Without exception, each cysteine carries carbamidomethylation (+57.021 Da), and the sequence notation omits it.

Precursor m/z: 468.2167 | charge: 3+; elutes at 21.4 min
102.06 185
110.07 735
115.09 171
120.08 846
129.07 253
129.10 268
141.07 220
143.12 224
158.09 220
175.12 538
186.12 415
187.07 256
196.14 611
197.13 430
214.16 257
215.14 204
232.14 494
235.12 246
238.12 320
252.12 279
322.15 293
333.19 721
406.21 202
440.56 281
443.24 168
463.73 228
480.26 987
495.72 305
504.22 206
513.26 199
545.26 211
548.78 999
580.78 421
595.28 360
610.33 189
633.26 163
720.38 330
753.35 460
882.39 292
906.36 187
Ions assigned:
102.06,immonium E
110.07,immonium H
120.08,immonium F
158.09,a2
175.12,y1
187.07,int EG
232.14,y2
235.12,int PH
252.12,b5-H2O 2+
333.19,y3
480.26,y4
504.22,b5-NH3
595.28,y5
633.26,b6-NH3
753.35,y7
882.39,y8
906.36,b9-NH3
Shortlist:
- QGTPHEGTDFTGR, very strong
Elemental formula: C58H87N19O22
Explained intensity: 50%
From protein: M28 family metallopeptidase (OGH68_17675, A0ABY6IKY1)
Location: 389-401
Protein's organism: Streptomyces peucetius
Stretches of unproven order: Q1-H5, G7-T8

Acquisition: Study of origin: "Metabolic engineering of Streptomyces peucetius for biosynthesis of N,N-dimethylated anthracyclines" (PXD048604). The biological source of the sample is Streptomyces peucetius subsp. caesius. Peptides were generated by digestion with trypsin. The fragmentation method was HCD, and the measurements were made on Q Exactive HF.